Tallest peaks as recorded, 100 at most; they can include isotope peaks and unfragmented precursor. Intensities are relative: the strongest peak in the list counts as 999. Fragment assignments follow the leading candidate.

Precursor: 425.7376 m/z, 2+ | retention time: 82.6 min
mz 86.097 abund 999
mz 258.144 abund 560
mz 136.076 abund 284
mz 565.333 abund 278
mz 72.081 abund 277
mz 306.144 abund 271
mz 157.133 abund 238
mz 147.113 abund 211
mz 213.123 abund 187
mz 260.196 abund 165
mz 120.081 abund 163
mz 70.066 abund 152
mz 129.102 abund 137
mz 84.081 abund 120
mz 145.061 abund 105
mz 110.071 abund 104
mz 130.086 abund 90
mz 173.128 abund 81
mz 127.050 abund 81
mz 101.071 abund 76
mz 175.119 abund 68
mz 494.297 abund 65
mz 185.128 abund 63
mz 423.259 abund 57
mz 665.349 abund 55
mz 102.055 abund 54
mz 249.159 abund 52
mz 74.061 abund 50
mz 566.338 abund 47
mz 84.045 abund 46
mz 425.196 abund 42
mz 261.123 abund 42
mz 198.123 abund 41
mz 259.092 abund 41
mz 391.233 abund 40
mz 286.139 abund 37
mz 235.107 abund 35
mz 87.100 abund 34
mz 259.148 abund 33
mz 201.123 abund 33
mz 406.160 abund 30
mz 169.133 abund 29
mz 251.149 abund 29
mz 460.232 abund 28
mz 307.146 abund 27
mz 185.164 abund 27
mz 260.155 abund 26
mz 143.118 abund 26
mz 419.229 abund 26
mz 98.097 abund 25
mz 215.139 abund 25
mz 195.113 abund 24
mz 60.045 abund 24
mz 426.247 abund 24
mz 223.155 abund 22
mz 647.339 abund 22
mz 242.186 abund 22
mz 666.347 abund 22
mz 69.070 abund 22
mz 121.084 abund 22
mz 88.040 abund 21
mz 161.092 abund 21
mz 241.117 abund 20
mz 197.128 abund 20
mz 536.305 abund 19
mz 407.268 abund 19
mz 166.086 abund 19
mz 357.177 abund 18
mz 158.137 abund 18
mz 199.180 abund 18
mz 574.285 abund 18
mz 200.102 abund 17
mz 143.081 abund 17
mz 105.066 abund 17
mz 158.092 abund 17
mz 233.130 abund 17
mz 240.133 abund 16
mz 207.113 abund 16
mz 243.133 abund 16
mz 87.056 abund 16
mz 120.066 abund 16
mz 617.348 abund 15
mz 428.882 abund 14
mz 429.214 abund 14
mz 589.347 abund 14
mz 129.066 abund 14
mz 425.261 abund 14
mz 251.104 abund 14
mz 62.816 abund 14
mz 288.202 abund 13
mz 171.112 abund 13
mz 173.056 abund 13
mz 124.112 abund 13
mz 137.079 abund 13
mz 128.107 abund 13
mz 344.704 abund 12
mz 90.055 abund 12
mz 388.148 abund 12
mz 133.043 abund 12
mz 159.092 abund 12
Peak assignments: 147.113 y1+ +K; 260.196 y2+ +I; 423.259 y3+ +Y; 494.297 y4+ +A; 565.333 y5+ +A; 173.056 b1+ +(+57.02)-D; 286.139 b2+ +I; 357.177 b3+ +A; 129.102 y1-H2O+; 130.086 y1-NH3+; 242.186 y2-H2O+; 145.061 a1+; 258.144 a2+; 143.081 internal AA; 157.133 internal IA-CO; 185.128 internal IA; 207.113 internal AY-CO; 235.107 internal AY; 306.144 internal AAY; 419.229 internal IAAY; 84.081 imm(K-NH3); 86.097 imm(L/I); 88.040 imm(D); 136.076 imm(Y); 87.100 imm(L/I) 13C; 137.079 imm(Y) 13C; 158.137 internal IA-CO 13C; 259.148 a2+ 13C; 307.146 internal AAY 13C; 566.338 y5+ 13C
Peptide candidates:
* (+57.02)-DIAAYIK - 0.85
* something else - 0.15
Modifications: carbamidomethylation on the N-terminus | Elemental formula: C39H63N9O12 | Monoisotopic mass: 849.4596 Da | Mass error: +1.2 ppm | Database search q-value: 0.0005 | Protein match: Dynein light chain 2, cytoplasmic (Dynll2, Q9D0M5) | Location: 37-43 | Protein's organism: Mus musculus

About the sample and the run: The sample originates from Mus musculus. Sample details: genotype: wild type. Digestion of the proteins employed trypsin. Measured on Q Exactive Plus (HCD).